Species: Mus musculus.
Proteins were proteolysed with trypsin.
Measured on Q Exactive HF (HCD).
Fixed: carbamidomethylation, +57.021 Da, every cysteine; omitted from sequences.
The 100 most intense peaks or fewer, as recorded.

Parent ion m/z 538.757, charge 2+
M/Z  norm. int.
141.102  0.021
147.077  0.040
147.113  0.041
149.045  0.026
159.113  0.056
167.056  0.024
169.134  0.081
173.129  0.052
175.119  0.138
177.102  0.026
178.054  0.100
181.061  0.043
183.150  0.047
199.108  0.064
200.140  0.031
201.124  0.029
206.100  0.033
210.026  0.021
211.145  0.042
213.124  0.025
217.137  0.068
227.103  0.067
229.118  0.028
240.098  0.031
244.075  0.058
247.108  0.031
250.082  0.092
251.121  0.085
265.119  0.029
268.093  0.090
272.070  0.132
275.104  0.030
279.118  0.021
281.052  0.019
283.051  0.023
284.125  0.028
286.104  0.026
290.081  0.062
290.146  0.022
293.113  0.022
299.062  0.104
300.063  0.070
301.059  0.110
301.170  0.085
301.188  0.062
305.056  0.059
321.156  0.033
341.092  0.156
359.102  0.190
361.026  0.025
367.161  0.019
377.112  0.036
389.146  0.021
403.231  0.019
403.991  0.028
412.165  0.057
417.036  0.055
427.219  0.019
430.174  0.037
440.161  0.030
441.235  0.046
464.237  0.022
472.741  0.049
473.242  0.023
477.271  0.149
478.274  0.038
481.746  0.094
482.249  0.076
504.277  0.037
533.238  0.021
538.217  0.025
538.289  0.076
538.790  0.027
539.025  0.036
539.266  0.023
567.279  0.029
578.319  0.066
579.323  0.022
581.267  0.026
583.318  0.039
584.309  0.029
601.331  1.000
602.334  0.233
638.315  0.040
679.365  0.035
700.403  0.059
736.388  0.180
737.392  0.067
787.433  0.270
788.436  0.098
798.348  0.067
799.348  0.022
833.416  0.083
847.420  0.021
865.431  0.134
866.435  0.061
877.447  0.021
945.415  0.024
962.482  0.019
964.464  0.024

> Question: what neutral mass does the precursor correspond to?
Neutral mass: 1075.499 Da; formula: (m/z − 1.00728) × 2.

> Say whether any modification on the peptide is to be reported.
Modifications to report: none.

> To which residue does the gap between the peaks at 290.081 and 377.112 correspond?
The residue mass of serine (S) is 87.032, which matches the gap of 87.031.

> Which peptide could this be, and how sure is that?
1. ECSVPTLDR, 99%

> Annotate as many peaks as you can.
- 175.119: y1
- 272.070: b2-18
- 290.081: b2
- 290.146: y2
- 301.170: y5^2+
- 359.102: b3-18
- 377.112: b3
- 403.231: y3
- 427.219: int PTLD
- 504.277: y4
- 583.318: y5-18
- 584.309: y5-17
- 601.331: y5
- 602.334: y5 isotope
- 700.403: y6
- 787.433: y7
- 788.436: y7 isotope